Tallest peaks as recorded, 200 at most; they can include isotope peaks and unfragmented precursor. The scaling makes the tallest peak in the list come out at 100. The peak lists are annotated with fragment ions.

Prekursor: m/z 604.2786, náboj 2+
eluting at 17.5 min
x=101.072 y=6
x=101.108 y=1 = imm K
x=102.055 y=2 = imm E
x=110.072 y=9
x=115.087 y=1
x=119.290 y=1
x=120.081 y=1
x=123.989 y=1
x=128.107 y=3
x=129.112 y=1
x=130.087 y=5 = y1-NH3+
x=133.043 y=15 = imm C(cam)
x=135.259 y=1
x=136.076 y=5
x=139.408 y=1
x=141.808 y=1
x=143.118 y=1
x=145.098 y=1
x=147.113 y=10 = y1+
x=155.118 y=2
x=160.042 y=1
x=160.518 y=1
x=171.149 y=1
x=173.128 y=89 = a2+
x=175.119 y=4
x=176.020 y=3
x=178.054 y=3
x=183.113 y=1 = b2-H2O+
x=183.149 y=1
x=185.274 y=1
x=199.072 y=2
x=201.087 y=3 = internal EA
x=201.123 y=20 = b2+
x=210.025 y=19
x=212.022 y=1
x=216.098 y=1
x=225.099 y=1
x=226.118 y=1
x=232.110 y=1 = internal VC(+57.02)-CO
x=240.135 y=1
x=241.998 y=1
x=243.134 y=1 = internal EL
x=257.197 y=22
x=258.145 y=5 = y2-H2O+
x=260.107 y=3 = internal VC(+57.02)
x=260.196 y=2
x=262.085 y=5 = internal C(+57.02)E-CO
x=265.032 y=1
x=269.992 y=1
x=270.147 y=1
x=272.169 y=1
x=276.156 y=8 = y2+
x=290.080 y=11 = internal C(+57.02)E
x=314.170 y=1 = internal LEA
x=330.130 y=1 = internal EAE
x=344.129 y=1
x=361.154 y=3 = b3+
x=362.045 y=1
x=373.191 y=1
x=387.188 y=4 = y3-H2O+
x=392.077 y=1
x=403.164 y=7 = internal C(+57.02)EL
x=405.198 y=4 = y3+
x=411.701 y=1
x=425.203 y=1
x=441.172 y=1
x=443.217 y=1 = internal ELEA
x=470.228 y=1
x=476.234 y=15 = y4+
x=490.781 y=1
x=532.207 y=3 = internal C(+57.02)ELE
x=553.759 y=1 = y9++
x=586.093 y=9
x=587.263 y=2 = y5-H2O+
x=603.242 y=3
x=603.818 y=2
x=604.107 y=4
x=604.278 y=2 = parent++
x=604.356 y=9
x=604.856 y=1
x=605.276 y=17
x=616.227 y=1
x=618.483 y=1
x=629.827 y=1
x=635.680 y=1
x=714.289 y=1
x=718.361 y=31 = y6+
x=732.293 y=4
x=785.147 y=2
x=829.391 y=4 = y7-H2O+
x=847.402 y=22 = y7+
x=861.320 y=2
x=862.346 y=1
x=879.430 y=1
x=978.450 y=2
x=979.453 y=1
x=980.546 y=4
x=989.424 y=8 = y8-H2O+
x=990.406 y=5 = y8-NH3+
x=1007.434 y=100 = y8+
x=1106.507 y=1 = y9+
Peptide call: TVC(+57.02)ELEAEEK (confident)
Mods: carbamidomethylation on C3; Molecular formula: C49H82N12O21S; Calculated mass: 1206.5438 Da; Precursor error: -1.0 ppm; Explained intensity: 69%; Bond coverage: 8 of 9; Protein match: Choice-of-anchor A domain-containing protein (ACA1_164810, L8GRM4); Location: 167-176; Termini: one end was not made by the enzyme

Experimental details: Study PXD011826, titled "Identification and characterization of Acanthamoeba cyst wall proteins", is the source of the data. Sample: Acanthamoeba castellanii str. Neff. Recorded for this sample: strain: Neff; material: purified mature cyst walls. Proteolytic enzyme: trypsin.